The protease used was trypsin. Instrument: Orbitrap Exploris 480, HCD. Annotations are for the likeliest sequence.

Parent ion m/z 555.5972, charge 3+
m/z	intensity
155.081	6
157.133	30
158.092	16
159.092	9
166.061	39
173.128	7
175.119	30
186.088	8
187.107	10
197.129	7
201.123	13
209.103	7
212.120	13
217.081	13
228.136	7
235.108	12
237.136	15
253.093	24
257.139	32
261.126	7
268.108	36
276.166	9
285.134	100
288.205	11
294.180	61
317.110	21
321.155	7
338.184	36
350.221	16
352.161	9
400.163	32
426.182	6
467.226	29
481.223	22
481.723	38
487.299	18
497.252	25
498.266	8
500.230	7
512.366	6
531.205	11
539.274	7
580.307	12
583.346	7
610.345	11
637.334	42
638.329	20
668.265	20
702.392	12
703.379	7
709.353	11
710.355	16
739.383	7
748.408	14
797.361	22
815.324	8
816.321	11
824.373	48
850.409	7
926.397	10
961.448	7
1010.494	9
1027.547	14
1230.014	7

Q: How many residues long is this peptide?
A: It contains 13 residues.

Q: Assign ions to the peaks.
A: 175.119 y1 +R | 338.184 y2 +Y | 467.226 y3 +E | 580.307 y4 +L | 637.334 y5 +G | 797.361 y6 +C[+57.0215] | 926.397 y7 +E | 237.136 b2 +VH | 350.221 b3 +I | 497.252 b4 +M[+15.9949] | 610.345 b5 +L | 739.383 b6 +E | 158.092 y1-NH3 | 321.155 y2-NH3 | 850.409 b7-H2O

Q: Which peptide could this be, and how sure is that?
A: VHIM[+15.9949]LEEC[+57.0215]GLEYR - 99%

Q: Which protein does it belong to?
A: Glutathione S-transferase (gstI, Q1LPS3), residues 15 to 27.